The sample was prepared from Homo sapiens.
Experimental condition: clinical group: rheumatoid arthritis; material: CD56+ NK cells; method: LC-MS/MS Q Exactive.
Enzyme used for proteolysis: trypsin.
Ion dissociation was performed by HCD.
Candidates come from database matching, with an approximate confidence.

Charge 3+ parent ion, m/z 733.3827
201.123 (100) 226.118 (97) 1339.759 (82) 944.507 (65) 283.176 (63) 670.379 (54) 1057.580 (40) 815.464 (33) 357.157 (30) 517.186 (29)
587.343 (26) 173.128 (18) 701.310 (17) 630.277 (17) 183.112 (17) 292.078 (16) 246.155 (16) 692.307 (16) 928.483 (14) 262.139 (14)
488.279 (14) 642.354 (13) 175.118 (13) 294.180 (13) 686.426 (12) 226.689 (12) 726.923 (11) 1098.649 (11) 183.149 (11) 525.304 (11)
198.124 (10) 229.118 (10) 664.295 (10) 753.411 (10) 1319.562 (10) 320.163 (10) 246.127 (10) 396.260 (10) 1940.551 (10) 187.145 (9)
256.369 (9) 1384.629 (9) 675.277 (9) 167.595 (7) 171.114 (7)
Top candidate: EVPQMC[+57.0215]IPGKIEEVVLEAR isolated at M+1
Match confidence: strong, 90%
Modified residues: carbamidomethylation on C6
Formula: C95H161N25O30S2
Theoretical neutral mass: 2196.1283 Da
Intensity explained: 74%
Cleavages seen: 11 of 18
Protein match: Glycogen debranching enzyme (AGL, P35573)
Species: Homo sapiens
Observed mass: 2197.126 Da (M+1 peak)
Order taken from the database: E1-V2, P3-C6, P8-K10, L16-E17
What each peak is: y1 = 175.12; internal-PQ-CO = 198.12; a2 = 201.12; internal-PQ = 226.12; b2 = 229.12; y2 = 246.16; internal-PGK = 283.18; internal-MC[+57.0215] = 292.08; y5²⁺ = 294.18; internal-PQM = 357.16; internal-IPGK = 396.26; y4 = 488.28; internal-PQMC[+57.0215] = 517.19; internal-PGKIE = 525.30; y5 = 587.34; y12²⁺ = 670.38; y6 = 686.43; y13²⁺ = 726.92; y7 = 815.46; y8 = 944.51; y9 = 1057.58; y12 = 1339.76